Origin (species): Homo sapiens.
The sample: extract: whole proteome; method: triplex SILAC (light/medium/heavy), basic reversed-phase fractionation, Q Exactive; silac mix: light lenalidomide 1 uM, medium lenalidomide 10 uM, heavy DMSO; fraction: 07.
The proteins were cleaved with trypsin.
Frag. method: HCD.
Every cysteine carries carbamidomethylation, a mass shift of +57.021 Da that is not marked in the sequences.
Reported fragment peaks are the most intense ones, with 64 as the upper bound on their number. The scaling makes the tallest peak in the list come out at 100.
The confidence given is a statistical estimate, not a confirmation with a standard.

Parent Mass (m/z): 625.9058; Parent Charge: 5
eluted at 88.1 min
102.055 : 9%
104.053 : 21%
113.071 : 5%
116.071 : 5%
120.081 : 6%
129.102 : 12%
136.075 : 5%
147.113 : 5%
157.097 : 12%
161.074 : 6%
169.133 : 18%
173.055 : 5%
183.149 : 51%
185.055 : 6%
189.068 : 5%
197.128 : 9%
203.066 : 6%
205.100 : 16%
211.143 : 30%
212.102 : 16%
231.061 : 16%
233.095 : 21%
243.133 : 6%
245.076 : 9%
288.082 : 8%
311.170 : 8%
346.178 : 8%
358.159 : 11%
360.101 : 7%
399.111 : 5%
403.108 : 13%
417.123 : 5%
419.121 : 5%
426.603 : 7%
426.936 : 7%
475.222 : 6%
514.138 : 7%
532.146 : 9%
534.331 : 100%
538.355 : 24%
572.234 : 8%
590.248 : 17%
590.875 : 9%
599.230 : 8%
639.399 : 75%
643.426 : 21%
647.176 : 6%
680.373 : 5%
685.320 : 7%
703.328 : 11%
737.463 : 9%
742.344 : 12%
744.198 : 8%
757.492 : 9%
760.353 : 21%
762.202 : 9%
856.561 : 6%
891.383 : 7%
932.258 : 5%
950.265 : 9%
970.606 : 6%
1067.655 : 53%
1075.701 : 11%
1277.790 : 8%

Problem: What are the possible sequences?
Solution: TMLEDLGMDDEGDDDPVPLPNVNAAILKK, very strong

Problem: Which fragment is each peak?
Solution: 102.055 (imm E), 104.053 (imm M), 129.102 (y1-H2O), 147.113 (y1), 161.074 (internal GM-CO), 169.133 (internal PV-CO), 173.055 (internal GD), 183.149 (internal PL-CO), 189.068 (internal GM), 197.128 (internal PV), 203.066 (internal DD-CO), 205.100 (a2), 211.143 (internal PL), 212.102 (internal PN), 231.061 (internal DD), 233.095 (b2), 243.133 (internal LE), 245.076 (internal ED), 288.082 (internal GDD), 311.170 (internal PNV), 346.178 (b3), 358.159 (internal LED), 360.101 (internal DDE), 403.108 (internal GDDD), 417.123 (internal DDEG), 419.121 (internal GMDD), 426.603 (y12+++), 426.936 (y12+++ iso1), 475.222 (b4), 534.331 (y10++), 572.234 (b5-H2O), 590.248 (b5), 590.875 (y11++), 639.399 (y12++), 685.320 (b6-H2O), 703.328 (b6), 737.463 (y14++), 742.344 (b7-H2O), 757.492 (y7), 760.353 (b7), 856.561 (y8), 970.606 (y9), 1067.655 (y10), 1277.790 (y12)

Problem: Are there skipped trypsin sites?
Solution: Number missed: 1, directly after K28.

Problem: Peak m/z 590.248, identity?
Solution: The peak at m/z 590.248 belongs to b5, i.e. the first 5 residues (TMLED), charge 1+.

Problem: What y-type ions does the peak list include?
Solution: y1, y7, y8, y9, y10, y11, y12 and y14.

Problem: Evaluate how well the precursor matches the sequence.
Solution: m/z calculated: 625.9062. Resulting error: -0.6 ppm.